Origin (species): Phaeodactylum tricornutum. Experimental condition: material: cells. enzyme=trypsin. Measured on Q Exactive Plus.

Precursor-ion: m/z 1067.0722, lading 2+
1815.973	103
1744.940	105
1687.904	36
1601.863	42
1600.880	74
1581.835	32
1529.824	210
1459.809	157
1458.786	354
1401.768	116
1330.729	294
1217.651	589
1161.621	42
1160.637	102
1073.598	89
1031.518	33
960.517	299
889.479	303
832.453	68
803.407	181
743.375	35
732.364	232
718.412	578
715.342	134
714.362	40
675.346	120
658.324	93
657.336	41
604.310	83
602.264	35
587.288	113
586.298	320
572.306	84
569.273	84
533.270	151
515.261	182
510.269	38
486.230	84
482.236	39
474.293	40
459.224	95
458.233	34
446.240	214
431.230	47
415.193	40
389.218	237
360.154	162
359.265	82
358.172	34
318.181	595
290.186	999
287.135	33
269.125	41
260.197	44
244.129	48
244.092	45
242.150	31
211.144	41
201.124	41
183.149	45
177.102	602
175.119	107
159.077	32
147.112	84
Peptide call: (cam)-FLAGSAAGAIGSIAGNPFDVLK 60%
Peaks accounted for:
1815.973	103 y20+
1744.940	105 y19+
1687.904	36 y18+
1601.863	42 ?
1600.880	74 y17+
1581.835	32 ?
1529.824	210 y16+
1459.809	157 ?
1458.786	354 y15+
1401.768	116 y14+
1330.729	294 y13+
1217.651	589 y12+
1161.621	42 ?
1160.637	102 y11+
1073.598	89 y10+
1031.518	33 ?
960.517	299 y9+
889.479	303 y8+
832.453	68 y7+
803.407	181 b9+
743.375	35 ?
732.364	232 b8+
718.412	578 y6+
715.342	134 ?
714.362	40 b8-H2O+
675.346	120 b7+
658.324	93 ?
657.336	41 b7-H2O+
604.310	83 b6+
602.264	35 ?
587.288	113 ?
586.298	320 b6-H2O+
572.306	84 y11-NH3++
569.273	84 ?
533.270	151 b5+
515.261	182 b5-H2O+
510.269	38 ?
486.230	84 ?
482.236	39 ?
474.293	40 y4+
459.224	95 int. PFDV
458.233	34 ?
446.240	214 b4+
431.230	47 ?
415.193	40 ?
389.218	237 b3+
360.154	162 int. PFD
359.265	82 y3+
358.172	34 ?
318.181	595 b2+
290.186	999 a2+
287.135	33 int. AGSA
269.125	41 int. GNP
260.197	44 y2+
244.129	48 ?
244.092	45 ?
242.150	31 int. LAG
211.144	41 ?
201.124	41 int. SI
183.149	45 ?
177.102	602 a1+
175.119	107 ?
159.077	32 int. SA
147.112	84 y1+